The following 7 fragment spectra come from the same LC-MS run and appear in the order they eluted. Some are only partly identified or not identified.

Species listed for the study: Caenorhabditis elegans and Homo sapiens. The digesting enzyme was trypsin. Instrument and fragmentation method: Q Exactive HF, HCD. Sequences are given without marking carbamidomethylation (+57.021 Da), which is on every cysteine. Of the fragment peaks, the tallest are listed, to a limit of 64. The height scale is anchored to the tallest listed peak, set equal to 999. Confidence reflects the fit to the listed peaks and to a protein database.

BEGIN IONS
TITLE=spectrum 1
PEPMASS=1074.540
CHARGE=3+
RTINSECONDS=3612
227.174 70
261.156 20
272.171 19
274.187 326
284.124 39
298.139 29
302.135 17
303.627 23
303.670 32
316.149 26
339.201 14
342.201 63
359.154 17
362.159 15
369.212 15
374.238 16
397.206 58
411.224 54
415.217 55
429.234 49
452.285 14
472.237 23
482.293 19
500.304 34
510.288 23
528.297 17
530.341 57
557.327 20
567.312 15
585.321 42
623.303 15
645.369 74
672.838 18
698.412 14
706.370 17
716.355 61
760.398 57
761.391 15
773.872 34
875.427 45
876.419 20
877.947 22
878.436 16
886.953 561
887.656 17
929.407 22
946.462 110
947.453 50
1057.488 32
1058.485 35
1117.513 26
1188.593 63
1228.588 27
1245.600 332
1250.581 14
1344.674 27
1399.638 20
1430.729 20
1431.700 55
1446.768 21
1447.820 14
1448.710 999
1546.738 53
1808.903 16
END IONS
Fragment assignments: -
Assignment: unknown

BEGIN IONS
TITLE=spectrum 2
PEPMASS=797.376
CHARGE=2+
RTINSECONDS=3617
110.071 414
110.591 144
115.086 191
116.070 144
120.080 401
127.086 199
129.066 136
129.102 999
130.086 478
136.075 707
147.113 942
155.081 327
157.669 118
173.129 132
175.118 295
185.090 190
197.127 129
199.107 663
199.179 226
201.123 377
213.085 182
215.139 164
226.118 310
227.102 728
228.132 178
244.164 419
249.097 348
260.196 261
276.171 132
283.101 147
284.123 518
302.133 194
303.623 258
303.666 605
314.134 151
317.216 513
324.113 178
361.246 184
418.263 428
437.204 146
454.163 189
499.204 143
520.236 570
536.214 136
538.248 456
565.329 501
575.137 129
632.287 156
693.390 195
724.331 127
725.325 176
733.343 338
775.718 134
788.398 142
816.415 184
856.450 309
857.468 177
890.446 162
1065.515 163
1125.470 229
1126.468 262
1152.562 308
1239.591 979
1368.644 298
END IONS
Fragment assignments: 120.080 imm(F) | 129.066 b2 | 129.102 y1-H2O | 130.086 y1-NH3 | 136.075 imm(Y) | 147.113 y1 | 226.118 b3 | 260.196 y2 | 284.123 internal-GPE | 314.134 internal-PES | 317.216 y3 | 418.263 y4 | 565.329 y5 | 693.390 y6 | 724.331 y13-H2O^2+ | 733.343 y13^2+ | 856.450 y7 | 1152.562 y10 | 1239.591 y11 | 1368.644 y12
Assignment: AGPESD(-h2o)AQYQFTGIK
Assignment confidence: 85%
Lower-ranked matches: none
Mods: dehydration on D6 | Order not shown by the fragments: A1-G2, D6-Q8

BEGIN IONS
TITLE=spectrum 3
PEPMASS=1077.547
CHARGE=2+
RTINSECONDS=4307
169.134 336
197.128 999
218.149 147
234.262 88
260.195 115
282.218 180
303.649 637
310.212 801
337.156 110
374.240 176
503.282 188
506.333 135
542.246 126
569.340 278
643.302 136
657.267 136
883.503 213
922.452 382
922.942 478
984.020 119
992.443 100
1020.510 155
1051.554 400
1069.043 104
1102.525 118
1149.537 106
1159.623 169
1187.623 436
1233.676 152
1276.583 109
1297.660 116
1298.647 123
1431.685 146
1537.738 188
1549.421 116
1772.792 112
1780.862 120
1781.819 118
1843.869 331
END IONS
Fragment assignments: 260.195 y2 | 374.240 y3 | 503.282 y4 | 569.340 b5 | 1020.510 y17^2+ | 1051.554 b9 | 1537.738 b13
Assignment: ILARDPQQEPMEEIENLK via the M+1 peak
Assignment confidence: 90%
Lower-ranked matches: none
Mods: none | Order not shown by the fragments: L2-D5, P6-E9, P10-E13, L17-K18

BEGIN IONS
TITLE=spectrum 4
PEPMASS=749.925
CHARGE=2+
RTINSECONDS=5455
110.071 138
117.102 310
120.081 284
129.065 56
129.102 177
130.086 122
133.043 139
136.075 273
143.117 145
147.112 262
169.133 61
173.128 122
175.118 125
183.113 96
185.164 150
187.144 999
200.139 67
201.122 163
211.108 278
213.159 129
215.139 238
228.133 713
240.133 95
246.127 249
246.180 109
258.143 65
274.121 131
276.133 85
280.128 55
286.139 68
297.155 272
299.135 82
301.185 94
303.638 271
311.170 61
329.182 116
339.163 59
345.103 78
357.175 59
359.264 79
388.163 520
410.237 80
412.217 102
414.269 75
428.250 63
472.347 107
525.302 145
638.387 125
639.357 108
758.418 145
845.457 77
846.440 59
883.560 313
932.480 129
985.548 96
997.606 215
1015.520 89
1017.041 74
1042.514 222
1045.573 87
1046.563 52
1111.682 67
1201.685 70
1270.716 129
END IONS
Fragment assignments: 129.102 y1-H2O | 130.086 y1-NH3 | 133.043 imm(C(cam)) | 147.112 y1 | 200.139 a2 | 211.108 b2-NH3 | 228.133 b2 | 246.180 y2 | 299.135 internal-NPS | 359.264 y3 | 388.163 b3 | 412.217 internal-INPS | 428.250 internal-SNLL | 472.347 y4 | 525.302 internal-PSNLL | 638.387 internal-PSNLLL | 883.560 y8 | 997.606 y9 | 1270.716 y11
Assignment: VQCINPSNLLLVK via the M+1 peak
Assignment confidence: 99%
Lower-ranked matches: none
Mods: only the fixed ones | Order not shown by the fragments: V1-Q2, P6-L9

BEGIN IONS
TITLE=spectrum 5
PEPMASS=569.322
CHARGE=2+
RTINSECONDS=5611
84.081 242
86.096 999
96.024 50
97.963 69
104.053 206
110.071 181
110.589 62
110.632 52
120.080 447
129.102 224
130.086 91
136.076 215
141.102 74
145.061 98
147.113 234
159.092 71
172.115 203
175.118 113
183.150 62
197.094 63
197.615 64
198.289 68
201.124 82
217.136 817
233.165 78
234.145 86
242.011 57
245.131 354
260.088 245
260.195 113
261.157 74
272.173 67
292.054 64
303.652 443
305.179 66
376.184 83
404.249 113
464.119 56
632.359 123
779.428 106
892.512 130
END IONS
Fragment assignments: 84.081 imm(K-NH3) | 86.096 imm(L/I) | 104.053 imm(M) | 120.080 imm(F) | 129.102 y1-H2O | 130.086 y1-NH3 | 147.113 y1 | 217.136 a2 | 233.165 internal-LF-CO | 234.145 y2 | 245.131 b2 | 261.157 internal-LF | 305.179 y3 | 376.184 internal-FVE | 404.249 y4 | 632.359 y6 | 779.428 y7 | 892.512 y8
Assignment: MLLFVEVASK via the M+1 peak
Assignment confidence: 99%
Lower-ranked matches: none
Mods: none | Order not shown by the fragments: M1-L2, V5-E6

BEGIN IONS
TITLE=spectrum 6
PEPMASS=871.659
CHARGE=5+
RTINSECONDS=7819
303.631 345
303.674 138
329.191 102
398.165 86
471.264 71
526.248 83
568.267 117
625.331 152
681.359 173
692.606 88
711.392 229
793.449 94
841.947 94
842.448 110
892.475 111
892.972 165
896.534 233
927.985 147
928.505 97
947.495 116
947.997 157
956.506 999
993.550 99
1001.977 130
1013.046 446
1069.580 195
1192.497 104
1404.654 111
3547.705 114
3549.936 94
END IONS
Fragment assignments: 329.191 y3 | 398.165 internal-PNEG | 526.248 internal-PEALD | 568.267 b5-NH3 | 681.359 b6-NH3 | 711.392 y13^2+ | 793.449 b7-H2O | 841.947 y15^2+ | 842.448 y15^2+ iso1 | 892.475 y16^2+ | 892.972 y16^2+ iso1 | 896.534 y8 | 927.985 y17^2+ | 947.495 y18-H2O^2+ | 947.997 y18-NH3^2+ | 956.506 y18^2+ | 993.550 b9-H2O | 1001.977 b18^2+ | 1013.046 y19^2+ | 1069.580 y20^2+
Assignment: QTINQLLAEM(ox)DGFKPNEGVIIIGATNFPEALDNALIRPGR via the M+2 peak
Assignment confidence: 85%
Lower-ranked matches: none
Mods: oxidation on M10 | Order not shown by the fragments: Q1-G18, V19-I20, N26-F27, P28-D32, N33-R37, P38-R40

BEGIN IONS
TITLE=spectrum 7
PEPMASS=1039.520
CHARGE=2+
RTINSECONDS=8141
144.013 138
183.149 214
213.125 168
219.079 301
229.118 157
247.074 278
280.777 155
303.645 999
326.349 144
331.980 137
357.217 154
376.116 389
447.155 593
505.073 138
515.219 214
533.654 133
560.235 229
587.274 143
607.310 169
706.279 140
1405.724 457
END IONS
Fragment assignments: 219.079 a2 | 247.074 b2 | 357.217 y3 | 376.116 b3 | 447.155 b4 | 560.235 b5 | 607.310 y5 | 1405.724 y12
Assignment: DMEALLPLMNMVIYSID(-h2o)K
Assignment confidence: 35%
Lower-ranked matches: none